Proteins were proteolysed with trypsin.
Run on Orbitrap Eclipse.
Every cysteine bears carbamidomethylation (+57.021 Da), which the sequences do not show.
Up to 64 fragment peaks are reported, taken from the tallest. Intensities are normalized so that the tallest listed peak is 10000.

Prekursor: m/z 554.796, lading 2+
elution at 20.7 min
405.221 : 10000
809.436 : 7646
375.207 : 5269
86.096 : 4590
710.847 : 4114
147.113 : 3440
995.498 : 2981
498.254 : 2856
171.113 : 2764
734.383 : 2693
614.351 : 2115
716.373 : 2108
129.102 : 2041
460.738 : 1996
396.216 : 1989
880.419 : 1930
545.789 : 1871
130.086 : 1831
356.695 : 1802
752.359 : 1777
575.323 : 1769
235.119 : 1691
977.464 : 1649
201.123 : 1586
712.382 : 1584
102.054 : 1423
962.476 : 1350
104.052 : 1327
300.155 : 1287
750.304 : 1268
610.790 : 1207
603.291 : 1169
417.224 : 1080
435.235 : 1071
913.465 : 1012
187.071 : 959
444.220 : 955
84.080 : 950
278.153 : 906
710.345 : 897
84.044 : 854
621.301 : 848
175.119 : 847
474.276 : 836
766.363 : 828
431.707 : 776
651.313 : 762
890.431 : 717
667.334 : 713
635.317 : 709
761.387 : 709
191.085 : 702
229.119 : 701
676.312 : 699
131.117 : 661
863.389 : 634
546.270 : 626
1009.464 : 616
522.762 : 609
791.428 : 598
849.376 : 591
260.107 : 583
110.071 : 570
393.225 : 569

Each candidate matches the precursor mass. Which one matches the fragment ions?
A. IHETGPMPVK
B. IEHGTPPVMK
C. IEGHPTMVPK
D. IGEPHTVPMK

Answer: D (IGEPHTVPMK). Match counts for b and y ions: 7 for A, 7 for B, 11 for C and 16 for D.

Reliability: almost certain
What each peak is: {"84.04": "E-H2O immonium", "84.08": "K-NH3 immonium", "86.10": "L/I immonium", "102.05": "E immonium", "104.05": "M immonium", "110.07": "H immonium", "129.10": "y1-H2O", "130.09": "y1-NH3", "147.11": "y1", "171.11": "b2", "187.07": "internal GE", "201.12": "internal TV", "235.12": "internal PH", "278.15": "y2", "300.16": "b3", "356.70": "y6(2+)", "375.21": "y3", "396.22": "y7-H2O(2+)", "405.22": "y7(2+)", "435.24": "internal PHTV", "460.74": "y8-H2O(2+)", "474.28": "y4", "498.25": "y9(2+)", "545.79": "parent-H2O(2+)", "575.32": "y5", "635.32": "b6", "712.38": "y6", "716.37": "b7-H2O", "734.38": "b7", "791.43": "y7-H2O", "809.44": "y7", "962.48": "b9", "995.50": "y9"}